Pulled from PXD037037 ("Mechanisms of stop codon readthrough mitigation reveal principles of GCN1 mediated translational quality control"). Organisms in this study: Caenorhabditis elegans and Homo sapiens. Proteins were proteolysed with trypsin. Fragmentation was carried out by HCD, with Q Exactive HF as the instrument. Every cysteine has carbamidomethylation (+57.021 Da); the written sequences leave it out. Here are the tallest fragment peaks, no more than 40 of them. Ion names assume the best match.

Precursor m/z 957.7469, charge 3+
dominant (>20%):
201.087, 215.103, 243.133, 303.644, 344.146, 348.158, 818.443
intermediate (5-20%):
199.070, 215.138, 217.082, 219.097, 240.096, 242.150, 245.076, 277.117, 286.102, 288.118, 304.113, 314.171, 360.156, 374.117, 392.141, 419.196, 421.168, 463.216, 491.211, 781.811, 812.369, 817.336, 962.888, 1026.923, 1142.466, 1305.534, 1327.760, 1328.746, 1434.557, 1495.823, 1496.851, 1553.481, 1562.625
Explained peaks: y2 +EA at 219.097; b2 +VD at 215.103; b3 +E at 344.146; b4 +F at 491.211; b16++ at 962.888; b17++ +Q at 1026.923; y2-H2O at 201.087; y3-H2O at 314.171; a4 at 463.216; internal SSE-H2O at 286.102; internal SEA at 288.118; internal SSE at 304.113; internal YEQ at 421.168
Call: VDEFPLCGHM[Oxidation]VSDEYEQLSSEALEA (90%)
Modified residues: oxidation on M10
Elemental formula: C122H183N29O47S2
Theoretical neutral mass: 2870.2263 Da
Precursor mass error: -2.6 ppm
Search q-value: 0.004
Taxon: Homo sapiens
Measured neutral mass: 2870.219 Da
Residues the ladder does not order: V1-D2, P5-E16, L18-L23, E24-A25